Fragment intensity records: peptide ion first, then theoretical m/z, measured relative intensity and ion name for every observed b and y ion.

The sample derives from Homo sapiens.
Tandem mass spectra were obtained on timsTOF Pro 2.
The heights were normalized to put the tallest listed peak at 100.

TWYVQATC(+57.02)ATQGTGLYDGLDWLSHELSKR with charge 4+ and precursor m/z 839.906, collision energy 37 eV
288.134 <64> "b2"
390.246 <50> "y3"
428.735 <47> "y7^2"
451.198 <100> "b3"
503.330 <28> "y4"
550.266 <8> "b4"
578.317 <33> "y9^2"
632.373 <15> "y5"
635.831 <30> "y10^2"
678.325 <37> "b5"
720.883 <17> "y12^2"
749.362 <7> "b6"
769.432 <8> "y6"
778.397 <45> "y13^2"
850.409 <26> "b7"
856.464 <14> "y7"
859.928 <16> "y14^2"
916.471 <41> "y15^2"
944.981 <14> "y16^2"
969.548 <19> "y8"
995.505 <26> "y17^2"
1024.016 <22> "y18^2"
1081.477 <41> "b9"
1088.045 <17> "y19^2"
1138.569 <36> "y20^2"
1155.627 <7> "y9"
1174.088 <31> "y21^2"
1254.103 <53> "y22^2"
1270.654 <18> "y10"
1367.605 <15> "b12"
1440.759 <7> "y12"

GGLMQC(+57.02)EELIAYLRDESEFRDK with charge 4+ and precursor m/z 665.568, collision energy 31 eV
228.134 <41> "b3"
262.140 <23> "y2"
359.175 <19> "b4"
455.717 <64> "y7^2"
487.233 <26> "b5"
565.309 <45> "y4"
591.281 <38> "y9^2"
647.264 <38> "b6"
647.823 <62> "y10^2"
694.352 <27> "y5"
729.355 <49> "y11^2"
764.873 <73> "y12^2"
776.307 <17> "b7"
781.384 <31> "y6"
821.415 <100> "y13^2"
877.957 <8> "y14^2"
905.349 <46> "b8"
942.479 <56> "y15^2"
1007.000 <39> "y16^2"
1018.433 <28> "b9"
1087.015 <91> "y17^2"
1151.044 <69> "y18^2"
1202.554 <16> "b11"

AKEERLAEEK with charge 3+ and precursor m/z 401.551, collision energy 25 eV
276.155 <100> "y2"
329.182 <28> "b3"
405.198 <7> "y3"
458.225 <69> "b4"
464.248 <25> "b8^2"
476.235 <59> "y4"
502.256 <33> "y8^2"
589.319 <7> "y5"
614.326 <8> "b5"
745.420 <21> "y6"
874.463 <21> "y7"

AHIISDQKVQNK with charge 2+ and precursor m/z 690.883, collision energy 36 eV
322.187 <44> "b3"
389.214 <83> "y3"
522.303 <100> "b5"
616.378 <13> "y5"
744.436 <90> "y6"
893.484 <32> "b8"
946.495 <27> "y8"
1059.579 <45> "y9"
1172.663 <78> "y10"

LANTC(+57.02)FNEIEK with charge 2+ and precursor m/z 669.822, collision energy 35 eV
276.155 <26> "y2"
400.219 <56> "b4"
518.282 <100> "y4"
632.325 <72> "y5"
707.318 <39> "b6"
779.393 <46> "y6"
939.424 <67> "y7"
1040.472 <29> "y8"
1154.515 <51> "y9"
1225.552 <50> "y10"

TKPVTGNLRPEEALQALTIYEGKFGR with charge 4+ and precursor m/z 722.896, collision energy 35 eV
282.666 <64> "y5^2"
327.203 <67> "b3"
428.719 <53> "y7^2"
485.261 <96> "y8^2"
507.304 <11> "y4"
564.325 <42> "y5"
584.340 <66> "b6"
592.327 <81> "y10^2"
627.846 <29> "y11^2"
693.368 <70> "y6"
698.383 <59> "b7"
748.417 <61> "y13^2"
856.431 <12> "y7"
961.505 <47> "y17^2"
969.515 <100> "y8"
1070.563 <26> "y9"
1096.097 <32> "y19^2"
1181.629 <56> "y21^2"
1183.647 <46> "y10"
1232.153 <32> "y22^2"
1254.684 <10> "y11"
1382.743 <32> "y12"

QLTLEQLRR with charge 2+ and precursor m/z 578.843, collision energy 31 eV
331.220 <86> "y2"
456.282 <100> "b4"
572.363 <36> "y4"
585.324 <41> "b5"
701.405 <32> "y5"
713.383 <72> "b6"
814.489 <15> "y6"
915.537 <27> "y7"
982.568 <36> "b8"
1028.621 <37> "y8"

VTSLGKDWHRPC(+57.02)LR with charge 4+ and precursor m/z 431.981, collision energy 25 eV
351.195 <33> "b7^2"
351.197 <7> "y5^2"
419.727 <50> "y6^2"
448.234 <34> "y3"
512.764 <67> "b9^2"
512.767 <89> "y7^2"
545.286 <48> "y4"
570.280 <78> "y8^2"
634.327 <43> "y9^2"
662.838 <100> "y10^2"
701.383 <9> "b7"
719.380 <29> "y11^2"
762.896 <63> "y12^2"

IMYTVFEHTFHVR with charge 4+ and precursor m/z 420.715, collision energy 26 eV
279.661 <91> "y4^2"
398.714 <100> "y6^2"
408.195 <48> "b3"
411.246 <72> "y3"
463.236 <81> "y7^2"
536.770 <27> "y8^2"
558.315 <59> "y4"
636.828 <46> "y10^2"
659.362 <70> "y5"
718.359 <33> "y11^2"
796.421 <12> "y6"
925.464 <65> "y7"
1072.532 <12> "y8"

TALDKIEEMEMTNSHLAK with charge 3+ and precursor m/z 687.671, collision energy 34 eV
218.150 <32> "y2"
385.711 <61> "y7^2"
401.203 <48> "b4"
450.737 <32> "b8^2"
451.232 <100> "y8^2"
468.293 <82> "y4"
529.298 <30> "b5"
555.325 <21> "y5"
580.779 <25> "b10^2"
581.273 <42> "y10^2"
642.382 <28> "b6"
669.368 <66> "y6"
710.316 <34> "y12^2"
770.416 <31> "y7"
771.425 <7> "b7"
830.905 <45> "y14^2"
865.890 <50> "b15^2"
888.419 <36> "y15^2"
900.467 <30> "b8"
901.456 <69> "y8"
944.961 <15> "y16^2"
957.950 <25> "b17^2"
980.479 <38> "y17^2"
1030.499 <36> "y9"
1031.508 <24> "b9"
1160.550 <7> "b10"
1161.539 <41> "y10"
1290.582 <28> "y11"
1291.591 <20> "b11"
1419.624 <7> "y12"
1532.708 <25> "y13"

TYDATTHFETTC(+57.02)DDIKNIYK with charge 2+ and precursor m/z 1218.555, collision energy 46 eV
380.145 <29> "b3"
665.398 <93> "y5"
778.482 <54> "y6"
893.509 <100> "y7"
1543.601 <34> "b13"

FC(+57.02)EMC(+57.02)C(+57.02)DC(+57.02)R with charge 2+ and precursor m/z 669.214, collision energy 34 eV
308.106 <38> "b2"
335.150 <29> "y2"
437.149 <27> "b3"
610.207 <50> "y4"
770.238 <21> "y5"
901.278 <70> "y6"
1030.321 <100> "y7"
1190.352 <11> "y8"

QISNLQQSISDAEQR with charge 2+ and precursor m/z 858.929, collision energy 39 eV
303.178 <35> "y2"
432.220 <100> "y3"
443.225 <32> "b4"
503.257 <63> "y4"
556.309 <35> "b5"
618.284 <25> "y5"
684.367 <30> "b6"
705.316 <55> "y6"
812.426 <58> "b7"
818.400 <27> "y7"
899.458 <13> "b8"
905.432 <37> "y8"
1012.542 <7> "b9"
1033.491 <49> "y9"
1161.549 <33> "y10"
1214.601 <17> "b11"
1274.634 <39> "y11"
1388.676 <32> "y12"
1414.681 <25> "b13"
1475.708 <16> "y13"
1588.792 <18> "y14"

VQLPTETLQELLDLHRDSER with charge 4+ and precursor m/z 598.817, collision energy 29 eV
341.218 <100> "b3"
391.194 <38> "y3"
438.271 <24> "b4"
456.736 <49> "y7^2"
506.221 <12> "y4"
570.791 <63> "y9^2"
627.333 <88> "y10^2"
668.361 <36> "b6"
691.855 <42> "y11^2"
755.884 <27> "y12^2"
812.426 <39> "y13^2"
862.950 <50> "y14^2"
912.465 <22> "y7"
927.471 <45> "y15^2"
977.995 <28> "y16^2"
1026.521 <11> "y17^2"
1083.063 <43> "y18^2"
1139.594 <70> "b10"
1253.660 <11> "y10"